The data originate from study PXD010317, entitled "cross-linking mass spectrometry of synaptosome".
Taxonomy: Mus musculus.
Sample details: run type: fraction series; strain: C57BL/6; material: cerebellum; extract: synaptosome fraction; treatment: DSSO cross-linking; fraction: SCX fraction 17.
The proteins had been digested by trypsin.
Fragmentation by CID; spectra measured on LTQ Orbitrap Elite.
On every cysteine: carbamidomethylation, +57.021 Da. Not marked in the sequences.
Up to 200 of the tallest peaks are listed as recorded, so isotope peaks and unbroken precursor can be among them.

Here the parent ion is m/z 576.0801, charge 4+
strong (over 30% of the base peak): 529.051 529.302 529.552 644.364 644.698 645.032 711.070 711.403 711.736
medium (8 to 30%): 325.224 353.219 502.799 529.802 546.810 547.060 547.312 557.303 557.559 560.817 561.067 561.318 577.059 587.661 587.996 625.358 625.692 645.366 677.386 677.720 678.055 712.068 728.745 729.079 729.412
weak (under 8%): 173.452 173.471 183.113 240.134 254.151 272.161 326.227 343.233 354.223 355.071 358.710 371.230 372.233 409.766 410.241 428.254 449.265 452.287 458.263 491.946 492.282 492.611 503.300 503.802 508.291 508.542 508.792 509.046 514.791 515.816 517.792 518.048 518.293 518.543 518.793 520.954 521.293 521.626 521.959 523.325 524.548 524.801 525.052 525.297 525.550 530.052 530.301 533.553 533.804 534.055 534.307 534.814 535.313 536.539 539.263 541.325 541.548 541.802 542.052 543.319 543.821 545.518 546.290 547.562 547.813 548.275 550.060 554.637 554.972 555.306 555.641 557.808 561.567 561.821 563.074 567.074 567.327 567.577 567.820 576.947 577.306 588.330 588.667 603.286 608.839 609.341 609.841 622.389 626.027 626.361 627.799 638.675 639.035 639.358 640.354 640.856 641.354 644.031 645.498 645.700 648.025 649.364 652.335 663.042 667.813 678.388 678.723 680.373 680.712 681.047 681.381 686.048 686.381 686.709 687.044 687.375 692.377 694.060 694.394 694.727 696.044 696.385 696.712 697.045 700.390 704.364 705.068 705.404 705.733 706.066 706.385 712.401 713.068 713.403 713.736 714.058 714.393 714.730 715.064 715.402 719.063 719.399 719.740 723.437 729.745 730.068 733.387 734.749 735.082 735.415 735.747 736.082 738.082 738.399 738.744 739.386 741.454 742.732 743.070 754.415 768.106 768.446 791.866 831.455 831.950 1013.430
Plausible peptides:
#1 VATVGLVTSTRPDGERVLFVGK: 0.99
Modified residues: none | Calculated monoisotopic mass: 2300.2852 Da | Explained intensity: 55% | Backbone bonds with an ion: 14 of 21 | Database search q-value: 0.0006 | Order taken from the database: P12-D13, G14-E15, R16-G21
Ions assigned:
b3-H2O+ 254.151
b3+ 272.161
a4+ 343.233
b4-H2O+ 353.219
b4-H2O+ isotope 354.223
b4+ 371.230
b4+ isotope 372.233
y7++ 409.766
b5-H2O+ 410.241
b5+ 428.254
y12+++ 458.263
y13+++ 491.946
y13+++ isotope 492.282
y13+++ 2nd isotope 492.611
y9++ 502.799
y9++ isotope 503.300
y9++ 2nd isotope 503.802
y19++++ 508.291
y19++++ isotope 508.542
y19++++ 2nd isotope 508.792
y19++++ 3rd isotope 509.046
y14+++ 520.954
y14+++ isotope 521.293
y14+++ 2nd isotope 521.626
y14+++ 3rd isotope 521.959
b6-H2O+ 523.325
y20++++ 533.553
y20++++ isotope 533.804
y20++++ 2nd isotope 534.055
y20++++ 3rd isotope 534.307
b11++ 543.319
b11++ isotope 543.821
y15+++ 554.637
y15+++ isotope 554.972
y15+++ 2nd isotope 555.306
y15+++ 3rd isotope 555.641
y16+++ 587.661
y16+++ isotope 587.996
y16+++ 2nd isotope 588.330
y16+++ 3rd isotope 588.667
y11++ 608.839
y11++ isotope 609.341
y11++ 2nd isotope 609.841
b7-H2O+ 622.389
y17+++ 625.358
y17+++ isotope 625.692
y17+++ 2nd isotope 626.027
y17+++ 3rd isotope 626.361
b13-H2O++ 640.354
b13-H2O++ isotope 640.856
b13-H2O++ 2nd isotope 641.354
y18+++ 644.364
y18+++ isotope 644.698
y18+++ 2nd isotope 645.032
y18+++ 3rd isotope 645.366
b13++ 649.364
y19+++ 677.386
y19+++ isotope 677.720
y19+++ 2nd isotope 678.055
y19+++ 3rd isotope 678.388
y20+++ 711.070
y20+++ isotope 711.403
y20+++ 2nd isotope 711.736
y20+++ 3rd isotope 712.068
b21+++ 719.063
b21+++ isotope 719.399
b8-H2O+ 723.437
b15-H2O++ 733.387
y21+++ 734.749
y21+++ isotope 735.082
y21+++ 2nd isotope 735.415
y21+++ 3rd isotope 735.747
b8+ 741.454
y15++ 831.455
y15++ isotope 831.950